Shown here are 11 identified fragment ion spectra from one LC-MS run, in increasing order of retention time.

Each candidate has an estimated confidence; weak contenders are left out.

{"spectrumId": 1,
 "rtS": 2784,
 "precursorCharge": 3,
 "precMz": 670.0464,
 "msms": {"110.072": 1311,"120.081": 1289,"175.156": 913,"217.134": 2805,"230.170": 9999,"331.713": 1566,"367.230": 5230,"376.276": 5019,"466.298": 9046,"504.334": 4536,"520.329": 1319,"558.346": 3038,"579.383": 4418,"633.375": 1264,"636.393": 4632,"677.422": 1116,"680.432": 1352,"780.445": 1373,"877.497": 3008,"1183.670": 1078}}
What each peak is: 110.072 -> H immonium, 120.081 -> F immonium, 230.170 -> whole tag, 331.713 -> b4-H2O(2+), 367.230 -> b1, 376.276 -> y1, 466.298 -> b2, 504.334 -> y2, 579.383 -> b3, 633.375 -> y3, 680.432 -> b4, 780.445 -> y4, 877.497 -> y5
Top candidate: [TMT6plex]-HVITYSISPFEQK[TMT6plex] as its M+1 isotope
ID confidence: 99%
Modifications: a TMT 6/10/11-plex tag on the N-terminus and a TMT 6/10/11-plex tag on K13; Monoisotopic mass: 2006.1243 Da; Share of listed intensity explained: 77%; Cleavages seen: 9 of 12; Species: Danio rerio

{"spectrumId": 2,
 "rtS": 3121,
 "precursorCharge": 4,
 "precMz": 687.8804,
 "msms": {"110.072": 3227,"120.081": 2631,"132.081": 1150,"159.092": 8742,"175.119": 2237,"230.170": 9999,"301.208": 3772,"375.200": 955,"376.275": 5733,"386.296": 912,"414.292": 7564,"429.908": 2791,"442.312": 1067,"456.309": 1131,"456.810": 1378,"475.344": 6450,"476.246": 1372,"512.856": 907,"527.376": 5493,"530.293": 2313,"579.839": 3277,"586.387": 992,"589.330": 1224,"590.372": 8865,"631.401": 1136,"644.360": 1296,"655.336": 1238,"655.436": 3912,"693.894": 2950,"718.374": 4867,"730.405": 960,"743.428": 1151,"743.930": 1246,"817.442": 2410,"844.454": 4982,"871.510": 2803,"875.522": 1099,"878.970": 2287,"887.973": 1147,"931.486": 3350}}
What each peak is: 110.072 -> H immonium, 159.092 -> W immonium, 230.170 -> whole tag, 376.275 -> y1, 429.908 -> b7(3+), 475.344 -> y2, 530.293 -> b2, 579.839 -> b6(2+), 590.372 -> y3, 644.360 -> b7(2+), 693.894 -> b8(2+), 743.428 -> b9(2+), 743.930 -> b9(2+) 13C, 844.454 -> b11(2+), 875.522 -> y5, 878.970 -> b12-H2O(2+), 887.973 -> b12(2+)
Top candidate: [TMT6plex]-YHVGK[TMT6plex]DEVVSDSVWVDVK[TMT6plex]
ID confidence: 99%
Modifications: a TMT 6/10/11-plex tag on the N-terminus, a TMT 6/10/11-plex tag on K5 and a TMT 6/10/11-plex tag on K18; Monoisotopic mass: 2747.5103 Da; Share of listed intensity explained: 56%; Cleavages seen: 11 of 17; Specificity: one end was not made by the enzyme

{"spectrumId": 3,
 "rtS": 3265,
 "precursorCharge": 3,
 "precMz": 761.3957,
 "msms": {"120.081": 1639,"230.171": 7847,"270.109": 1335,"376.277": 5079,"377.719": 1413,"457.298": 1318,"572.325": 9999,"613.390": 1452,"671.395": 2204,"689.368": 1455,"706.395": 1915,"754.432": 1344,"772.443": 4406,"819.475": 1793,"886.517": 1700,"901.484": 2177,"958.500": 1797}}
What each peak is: 120.081 -> F immonium, 230.171 -> whole tag, 376.277 -> y1, 457.298 -> b2, 572.325 -> b3, 671.395 -> b4, 689.368 -> y4-NH3, 706.395 -> y4, 754.432 -> b5-H2O, 772.443 -> b5, 819.475 -> y5, 901.484 -> b6, 958.500 -> b7
Top candidate: [TMT6plex]-NIDVTEGTEQFINSEK[TMT6plex]
ID confidence: 99%
Modifications: a TMT 6/10/11-plex tag on the N-terminus and a TMT 6/10/11-plex tag on K16; Monoisotopic mass: 2281.1844 Da; Share of listed intensity explained: 88%; Cleavages seen: 9 of 15; Species: Danio rerio; Specificity: one end was not made by the enzyme

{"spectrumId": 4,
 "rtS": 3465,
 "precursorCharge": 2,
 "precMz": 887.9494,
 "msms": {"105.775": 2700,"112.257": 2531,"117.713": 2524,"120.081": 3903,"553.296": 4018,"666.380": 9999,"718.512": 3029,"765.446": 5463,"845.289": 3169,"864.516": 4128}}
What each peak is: 120.081 -> F immonium, 553.296 -> b3, 666.380 -> b4, 765.446 -> b5, 864.516 -> b6
Top candidate: [TMT6plex]-HGEIVVNESFAAC[Carbamidomethyl]L
ID confidence: 90%
Modifications: a TMT 6/10/11-plex tag on the N-terminus and carbamidomethylation on C13; Monoisotopic mass: 1773.8923 Da; Share of listed intensity explained: 66%; Cleavages seen: 4 of 13; Species: Danio rerio; Specificity: one end was not made by the enzyme

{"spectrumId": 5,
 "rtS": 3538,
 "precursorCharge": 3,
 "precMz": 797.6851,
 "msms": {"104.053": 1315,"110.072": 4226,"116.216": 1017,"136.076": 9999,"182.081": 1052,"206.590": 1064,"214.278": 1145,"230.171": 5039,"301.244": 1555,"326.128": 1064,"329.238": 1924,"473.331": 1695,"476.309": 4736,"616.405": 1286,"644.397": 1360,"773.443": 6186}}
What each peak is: 104.053 -> M immonium, 110.072 -> H immonium, 136.076 -> Y immonium, 182.081 -> y1, 230.171 -> whole tag, 301.244 -> a1, 326.128 -> internal-MHG, 329.238 -> b1, 476.309 -> b2, 616.405 -> a4, 644.397 -> b4, 773.443 -> b5
Top candidate: [TMT6plex]-VFPAEMDQTEMHGESQYY
ID confidence: 90%
Modifications: a TMT 6/10/11-plex tag on the N-terminus; Monoisotopic mass: 2390.0398 Da; Share of listed intensity explained: 89%; Cleavages seen: 5 of 17; Species: Danio rerio; Specificity: one end was not made by the enzyme

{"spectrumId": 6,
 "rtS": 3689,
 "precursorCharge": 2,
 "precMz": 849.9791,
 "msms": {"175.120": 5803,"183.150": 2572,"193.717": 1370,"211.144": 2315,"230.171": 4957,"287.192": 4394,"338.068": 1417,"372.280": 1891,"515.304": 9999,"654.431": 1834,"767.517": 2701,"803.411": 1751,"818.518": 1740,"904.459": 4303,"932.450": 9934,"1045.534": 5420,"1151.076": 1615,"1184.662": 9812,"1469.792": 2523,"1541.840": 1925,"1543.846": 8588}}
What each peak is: 175.120 -> y1, 183.150 -> internal-LP-CO, 211.144 -> internal-LP, 230.171 -> whole tag, 287.192 -> b1, 372.280 -> a2, 515.304 -> b3, 654.431 -> y6, 767.517 -> y7, 803.411 -> b7, 904.459 -> a8, 932.450 -> b8, 1045.534 -> b9, 1184.662 -> y12
Top candidate: [TMT6plex]-GLDGSSGELPLVGIR
ID confidence: 90%
Modifications: a TMT 6/10/11-plex tag on the N-terminus; Monoisotopic mass: 1697.9515 Da; Share of listed intensity explained: 78%; Cleavages seen: 6 of 14; Species: Danio rerio; Specificity: one end was not made by the enzyme

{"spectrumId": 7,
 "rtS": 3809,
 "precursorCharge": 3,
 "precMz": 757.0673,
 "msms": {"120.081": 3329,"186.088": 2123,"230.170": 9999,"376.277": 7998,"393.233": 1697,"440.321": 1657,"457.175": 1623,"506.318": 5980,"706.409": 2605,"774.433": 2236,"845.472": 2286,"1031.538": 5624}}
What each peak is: 120.081 -> F immonium, 186.088 -> internal-NA, 230.170 -> whole tag, 376.277 -> y1, 393.233 -> b1, 506.318 -> b2, 706.409 -> y5, 774.433 -> b5, 845.472 -> b6, 1031.538 -> b8
Top candidate: [TMT6plex]-YLGPNAGEVTQGFGAAMK[TMT6plex]
ID confidence: 90%
Modifications: a TMT 6/10/11-plex tag on the N-terminus and a TMT 6/10/11-plex tag on K18; Monoisotopic mass: 2268.1978 Da; Share of listed intensity explained: 93%; Cleavages seen: 7 of 17; Species: Danio rerio; Specificity: one end was not made by the enzyme

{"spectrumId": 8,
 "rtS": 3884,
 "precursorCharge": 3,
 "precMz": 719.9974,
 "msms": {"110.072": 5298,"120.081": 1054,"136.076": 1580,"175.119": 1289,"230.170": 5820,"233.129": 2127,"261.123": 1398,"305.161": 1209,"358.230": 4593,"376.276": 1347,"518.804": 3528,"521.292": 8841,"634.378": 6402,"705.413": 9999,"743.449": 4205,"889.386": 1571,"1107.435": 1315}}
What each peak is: 120.081 -> F immonium, 136.076 -> Y immonium, 175.119 -> y1, 230.170 -> whole tag, 233.129 -> internal-PY-CO, 261.123 -> internal-PY, 305.161 -> y2-NH3, 358.230 -> b1, 521.292 -> b2, 634.378 -> b3, 705.413 -> b4, 889.386 -> y7
Top candidate: [TMT6plex]-QYLAPYSGC[Carbamidomethyl]SMGEYFR
ID confidence: 90%
Modifications: a TMT 6/10/11-plex tag on the N-terminus and carbamidomethylation on C9; Monoisotopic mass: 2156.9862 Da; Share of listed intensity explained: 75%; Cleavages seen: 6 of 15; Species: Danio rerio; Specificity: one end was not made by the enzyme

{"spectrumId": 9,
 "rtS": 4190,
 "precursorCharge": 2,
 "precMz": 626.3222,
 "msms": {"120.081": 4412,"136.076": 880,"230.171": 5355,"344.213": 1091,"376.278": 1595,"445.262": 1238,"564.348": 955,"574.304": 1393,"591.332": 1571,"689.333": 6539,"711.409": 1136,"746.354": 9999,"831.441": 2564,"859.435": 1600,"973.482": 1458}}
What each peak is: 120.081 -> F immonium, 230.171 -> whole tag, 344.213 -> b1, 445.262 -> b2, 574.304 -> b3, 689.333 -> b4, 746.354 -> b5, 831.441 -> a6, 859.435 -> b6, 973.482 -> b7
Top candidate: [TMT6plex]-NTEDGLNLF
ID confidence: 99%
Modifications: a TMT 6/10/11-plex tag on the N-terminus; Monoisotopic mass: 1250.6346 Da; Share of listed intensity explained: 85%; Cleavages seen: 7 of 8; Species: Danio rerio; Specificity: one end was not made by the enzyme

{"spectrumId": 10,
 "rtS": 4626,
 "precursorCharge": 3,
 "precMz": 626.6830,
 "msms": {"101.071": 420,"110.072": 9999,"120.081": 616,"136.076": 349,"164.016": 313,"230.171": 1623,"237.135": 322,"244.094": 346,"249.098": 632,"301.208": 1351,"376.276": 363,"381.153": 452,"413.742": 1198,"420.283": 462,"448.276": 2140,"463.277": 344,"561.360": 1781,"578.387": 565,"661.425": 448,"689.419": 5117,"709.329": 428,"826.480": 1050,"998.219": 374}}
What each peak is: 101.071 -> Q immonium, 110.072 -> H immonium, 120.081 -> F immonium, 230.171 -> whole tag, 237.135 -> internal-HV, 244.094 -> internal-QD, 301.208 -> b1, 381.153 -> internal-HQD, 413.742 -> b5(2+), 420.283 -> a2, 448.276 -> b2, 463.277 -> b6(2+), 561.360 -> b3, 661.425 -> a4, 689.419 -> b4, 826.480 -> b5
Top candidate: [TMT6plex]-AFLQHVISQHQDLL
ID confidence: 85%
Modifications: a TMT 6/10/11-plex tag on the N-terminus; Monoisotopic mass: 1877.0362 Da; Share of listed intensity explained: 90%; Cleavages seen: 6 of 13; Species: Danio rerio; Specificity: one end was not made by the enzyme

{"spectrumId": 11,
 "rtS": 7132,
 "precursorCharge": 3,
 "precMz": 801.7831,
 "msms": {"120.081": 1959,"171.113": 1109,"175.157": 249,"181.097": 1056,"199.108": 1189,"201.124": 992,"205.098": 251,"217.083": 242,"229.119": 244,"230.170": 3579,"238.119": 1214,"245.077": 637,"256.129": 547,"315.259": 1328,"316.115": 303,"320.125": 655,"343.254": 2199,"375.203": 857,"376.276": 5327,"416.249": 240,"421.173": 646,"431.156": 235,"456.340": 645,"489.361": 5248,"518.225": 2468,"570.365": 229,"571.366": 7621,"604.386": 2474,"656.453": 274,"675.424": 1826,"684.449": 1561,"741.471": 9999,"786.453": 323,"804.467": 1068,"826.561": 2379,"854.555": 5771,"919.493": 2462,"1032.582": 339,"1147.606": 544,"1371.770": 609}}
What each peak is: 120.081 -> F immonium, 171.113 -> internal-IG, 181.097 -> internal-PT-H2O, 199.108 -> internal-PT, 201.124 -> internal-LD-CO, 205.098 -> internal-GF, 217.083 -> internal-DE-CO, 229.119 -> internal-LD, 230.170 -> whole tag, 238.119 -> internal-PTG-H2O, 245.077 -> internal-DE, 256.129 -> internal-PTG, 315.259 -> a1, 316.115 -> internal-DEA, 320.125 -> internal-GFD, 343.254 -> b1, 376.276 -> y1, 421.173 -> internal-TGFD, 456.340 -> b2, 489.361 -> y2, 518.225 -> internal-PTGFD, 571.366 -> b3, 604.386 -> y3, 656.453 -> a4, 675.424 -> y4, 684.449 -> b4, 741.471 -> b5, 786.453 -> y5-H2O, 804.467 -> y5, 826.561 -> a6, 854.555 -> b6, 919.493 -> y6, 1032.582 -> y7, 1147.606 -> y8, 1371.770 -> b11
Top candidate: [TMT6plex]-ILDIGLPTGFDIDEADLK[TMT6plex]
ID confidence: 99%
Modifications: a TMT 6/10/11-plex tag on the N-terminus and a TMT 6/10/11-plex tag on K18; Monoisotopic mass: 2402.3350 Da; Share of listed intensity explained: 97%; Cleavages seen: 14 of 17; Specificity: one end was not made by the enzyme

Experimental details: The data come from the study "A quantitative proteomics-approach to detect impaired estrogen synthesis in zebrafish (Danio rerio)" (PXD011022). The sample was prepared from Danio rerio. Sample conditions: material: liver; time: 21 days exposure. Digested with trypsin. Recorded on Q Exactive.